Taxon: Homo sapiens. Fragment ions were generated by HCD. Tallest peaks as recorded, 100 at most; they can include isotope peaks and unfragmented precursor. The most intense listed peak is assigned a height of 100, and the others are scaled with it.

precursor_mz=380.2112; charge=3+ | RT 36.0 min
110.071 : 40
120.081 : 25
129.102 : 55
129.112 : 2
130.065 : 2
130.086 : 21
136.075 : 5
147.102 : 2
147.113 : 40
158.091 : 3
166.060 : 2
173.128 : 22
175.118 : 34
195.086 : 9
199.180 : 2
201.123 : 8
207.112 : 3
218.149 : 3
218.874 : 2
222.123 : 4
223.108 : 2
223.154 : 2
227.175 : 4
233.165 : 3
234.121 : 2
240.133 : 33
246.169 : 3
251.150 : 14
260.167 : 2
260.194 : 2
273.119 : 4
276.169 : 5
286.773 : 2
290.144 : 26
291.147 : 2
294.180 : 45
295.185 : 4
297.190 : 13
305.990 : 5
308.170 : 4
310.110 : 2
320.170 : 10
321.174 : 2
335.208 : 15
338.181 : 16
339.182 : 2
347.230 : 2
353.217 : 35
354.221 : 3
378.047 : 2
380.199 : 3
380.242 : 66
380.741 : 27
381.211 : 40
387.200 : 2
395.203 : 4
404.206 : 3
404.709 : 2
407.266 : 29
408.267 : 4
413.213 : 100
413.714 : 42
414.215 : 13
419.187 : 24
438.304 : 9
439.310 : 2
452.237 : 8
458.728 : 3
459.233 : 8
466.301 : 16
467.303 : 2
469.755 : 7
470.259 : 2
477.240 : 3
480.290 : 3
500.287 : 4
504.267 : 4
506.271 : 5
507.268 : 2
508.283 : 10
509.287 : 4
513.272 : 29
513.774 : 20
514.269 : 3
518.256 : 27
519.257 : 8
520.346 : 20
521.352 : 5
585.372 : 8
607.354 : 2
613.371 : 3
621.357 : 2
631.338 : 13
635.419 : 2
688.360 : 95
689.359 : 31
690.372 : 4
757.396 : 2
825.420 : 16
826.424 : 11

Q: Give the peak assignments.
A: {"175.118": "y1 +R", "290.144": "y2 +D", "419.187": "y3 +E", "518.256": "y4 +V", "631.338": "y5 +I", "688.360": "y6 +G", "825.420": "y7 +H", "413.213": "y7(2+)", "469.755": "y8(2+) +L", "513.272": "y9(2+) +S", "201.123": "b2 +LS", "508.283": "b5 +LHG", "158.091": "y1-17", "273.119": "y2-17", "404.206": "y7-18(2+)", "504.267": "y9-18(2+)", "173.128": "a2", "480.290": "a5", "195.086": "HG internal", "223.154": "LH-28 internal", "251.150": "LH internal", "308.170": "LHG internal", "320.170": "SLH-18 internal", "338.181": "SLH internal", "395.203": "SLHG internal", "110.071": "imm(H)", "129.112": "imm(R)", "291.147": "y2 13C", "321.174": "SLH-18 internal 13C", "339.182": "SLH internal 13C", "404.709": "y7-18(2+) 13C", "413.714": "y7(2+) 13C", "414.215": "y7(2+) 13C2", "470.259": "y8(2+) 13C", "509.287": "b5 13C", "513.774": "y9(2+) 13C", "519.257": "y4 13C", "689.359": "y6 13C", "826.424": "y7 13C"}

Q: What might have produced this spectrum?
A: {"LSLHGIVEDR": 0.99}

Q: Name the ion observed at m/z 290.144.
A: m/z 290.144 corresponds to y2, i.e. the last 2 residues (DR), charge 1+.

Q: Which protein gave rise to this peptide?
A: Cell cycle and apoptosis regulator protein 2 (CCAR2, Q8N163), residues 518 to 527.

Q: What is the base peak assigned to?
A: The peak at m/z 413.213 comes from y7(2+), that is, the last 7 residues (HGIVEDR), charge 2+.

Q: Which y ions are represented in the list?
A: y1, y2, y3, y4, y5, y6, y7, y8 and y9.